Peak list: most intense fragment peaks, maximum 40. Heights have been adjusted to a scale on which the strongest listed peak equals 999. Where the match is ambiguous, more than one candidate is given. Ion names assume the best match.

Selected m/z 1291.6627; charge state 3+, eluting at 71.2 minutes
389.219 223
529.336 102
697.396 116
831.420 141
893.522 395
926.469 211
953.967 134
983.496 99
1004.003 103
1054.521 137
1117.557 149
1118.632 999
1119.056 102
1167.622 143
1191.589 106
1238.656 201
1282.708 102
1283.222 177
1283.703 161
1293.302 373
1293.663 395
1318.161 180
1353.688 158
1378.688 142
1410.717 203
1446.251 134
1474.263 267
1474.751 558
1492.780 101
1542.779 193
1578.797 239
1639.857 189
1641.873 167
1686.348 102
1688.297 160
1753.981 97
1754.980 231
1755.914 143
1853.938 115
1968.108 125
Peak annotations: {"b3": 389.219, "y7": 697.396, "y9": 893.522, "b8": 926.469, "b18^2": 953.967, "b9": 983.496, "b10": 1054.521, "b21^2": 1117.557, "y11": 1118.632, "b11": 1167.622, "b12": 1238.656, "y24^2": 1318.161, "y25^2": 1353.688, "y28^2": 1474.263, "y14": 1492.780, "y29^2": 1542.779, "y15": 1639.857, "y32^2": 1686.348, "b17": 1755.914}
Best hit: IFQLSEAHGALAPVYGTEVLDFC(+57.02)TLPQPVASPIGPR and a sodium ion in place of a proton (+21.982 Da), position not fixed by the fragments (prob. 0.40) / something unlisted (prob. 0.60)
Measured neutral mass: 3871.966 Da

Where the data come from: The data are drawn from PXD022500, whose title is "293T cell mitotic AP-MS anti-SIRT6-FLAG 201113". The sample originates from Homo sapiens. Digestion: trypsin. MS/MS on Q Exactive HF, fragmentation by HCD.